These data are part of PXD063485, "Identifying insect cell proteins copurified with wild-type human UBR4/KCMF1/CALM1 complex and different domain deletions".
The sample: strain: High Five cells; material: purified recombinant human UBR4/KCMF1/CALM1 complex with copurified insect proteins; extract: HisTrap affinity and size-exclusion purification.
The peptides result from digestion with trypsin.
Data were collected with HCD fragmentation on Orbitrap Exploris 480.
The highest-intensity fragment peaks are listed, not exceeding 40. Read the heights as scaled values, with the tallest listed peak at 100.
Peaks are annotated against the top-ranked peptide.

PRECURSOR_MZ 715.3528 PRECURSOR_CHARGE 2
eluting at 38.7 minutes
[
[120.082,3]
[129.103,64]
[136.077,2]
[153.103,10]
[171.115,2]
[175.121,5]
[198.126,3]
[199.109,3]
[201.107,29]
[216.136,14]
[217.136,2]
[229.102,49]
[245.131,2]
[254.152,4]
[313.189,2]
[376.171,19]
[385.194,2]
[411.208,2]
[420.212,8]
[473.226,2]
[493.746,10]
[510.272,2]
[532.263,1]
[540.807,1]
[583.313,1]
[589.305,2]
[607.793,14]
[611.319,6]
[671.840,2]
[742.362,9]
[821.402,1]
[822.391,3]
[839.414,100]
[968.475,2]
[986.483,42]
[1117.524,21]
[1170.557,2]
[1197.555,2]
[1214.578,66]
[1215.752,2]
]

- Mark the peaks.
  175.12: y1; 510.27: y4; 611.32: y5; 742.36: y6; 839.41: y7; 420.21: y7++; 986.48: y8; 493.75: y8++; 1117.52: y9; 1214.58: y10; 607.79: y10++; 671.84: y11++; 216.14: b2; 313.19: b3; 821.40: y7-H2O; 822.39: y7-NH3; 411.21: y7-H2O++; 968.48: y8-H2O; 1197.56: y10-NH3; 198.13: b2-H2O; 199.11: b2-NH3; 201.11: int(PM-CO); 217.14: int(FP-CO); 229.10: int(PM); 245.13: int(FP); 376.17: int(PMF); 473.23: int(PMFP); 120.08: immonium F; 136.08: immonium Y

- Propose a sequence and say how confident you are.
  SKPMFPMTYTAR, probability 0.99

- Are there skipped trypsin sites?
  Count: 0.

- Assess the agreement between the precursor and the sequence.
  Calculated m/z: 715.3520; error: +1.2 ppm.

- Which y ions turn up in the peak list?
  y1, y4, y5, y6, y7, y8, y9, y10 and y11.